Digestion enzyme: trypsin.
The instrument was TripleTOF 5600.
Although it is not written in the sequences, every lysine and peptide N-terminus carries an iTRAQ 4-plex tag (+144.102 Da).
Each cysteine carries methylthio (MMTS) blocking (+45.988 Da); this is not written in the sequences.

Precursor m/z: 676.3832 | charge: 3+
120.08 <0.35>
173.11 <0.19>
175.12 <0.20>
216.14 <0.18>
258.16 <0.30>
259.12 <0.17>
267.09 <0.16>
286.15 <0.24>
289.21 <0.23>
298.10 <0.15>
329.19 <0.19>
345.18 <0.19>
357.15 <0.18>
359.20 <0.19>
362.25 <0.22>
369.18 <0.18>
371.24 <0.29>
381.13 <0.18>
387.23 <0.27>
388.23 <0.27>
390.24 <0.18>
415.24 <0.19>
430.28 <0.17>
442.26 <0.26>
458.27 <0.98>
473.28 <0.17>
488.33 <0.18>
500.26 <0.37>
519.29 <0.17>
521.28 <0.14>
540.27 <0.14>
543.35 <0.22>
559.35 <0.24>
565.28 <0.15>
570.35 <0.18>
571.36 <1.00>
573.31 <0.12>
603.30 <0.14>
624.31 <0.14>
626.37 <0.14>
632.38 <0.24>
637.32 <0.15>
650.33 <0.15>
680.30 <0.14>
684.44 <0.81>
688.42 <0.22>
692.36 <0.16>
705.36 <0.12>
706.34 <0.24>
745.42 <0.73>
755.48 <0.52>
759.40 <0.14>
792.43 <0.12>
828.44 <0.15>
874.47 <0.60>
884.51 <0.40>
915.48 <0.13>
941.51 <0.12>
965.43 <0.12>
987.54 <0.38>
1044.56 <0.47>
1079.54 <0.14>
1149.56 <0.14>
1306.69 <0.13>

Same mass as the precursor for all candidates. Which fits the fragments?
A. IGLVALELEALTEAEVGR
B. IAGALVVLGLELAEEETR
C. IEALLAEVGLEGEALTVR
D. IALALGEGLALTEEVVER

The answer is C. b and y ions matched to peaks: 2 for A, 1 for B, 13 for C and 1 for D.

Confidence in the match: high
Fragment matches: 175.12 y1 | 387.23 b2 | 430.28 a3 | 458.27 b3 | 488.33 y4 | 559.35 y5 | 571.36 b4 | 684.44 b5 | 745.42 y7 | 755.48 b6 | 874.47 y8 | 884.51 b7 | 987.54 y9 | 1044.56 y10